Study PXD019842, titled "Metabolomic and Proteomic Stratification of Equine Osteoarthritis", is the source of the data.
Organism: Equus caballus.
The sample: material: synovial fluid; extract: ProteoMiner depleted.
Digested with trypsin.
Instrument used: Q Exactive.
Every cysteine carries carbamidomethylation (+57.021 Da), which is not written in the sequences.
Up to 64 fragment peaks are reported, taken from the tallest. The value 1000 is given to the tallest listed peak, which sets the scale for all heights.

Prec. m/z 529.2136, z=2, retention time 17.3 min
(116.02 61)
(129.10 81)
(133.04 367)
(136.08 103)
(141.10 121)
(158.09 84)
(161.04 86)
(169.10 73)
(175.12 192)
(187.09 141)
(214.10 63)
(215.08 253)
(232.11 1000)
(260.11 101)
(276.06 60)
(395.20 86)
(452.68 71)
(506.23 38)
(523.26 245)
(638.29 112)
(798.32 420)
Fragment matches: y(1) at 175.12, y(3) at 395.20, y(4) at 523.26, y(5) at 638.29, y(6) at 798.32, b(2) at 260.11, y(1)-NH3 at 158.09, y(4)-NH3 at 506.23, a(1) at 133.04, a(2) at 232.11, internal-CD at 276.06, Y immonium at 136.08
Candidates:
* CVCDQGYR - 99%
Modified residues: only the fixed ones
Chemical formula: C41H64N14O15S2
Matched intensity: 75%
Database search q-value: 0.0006
Species: Equus caballus
Precursor neutral mass: 1056.413 Da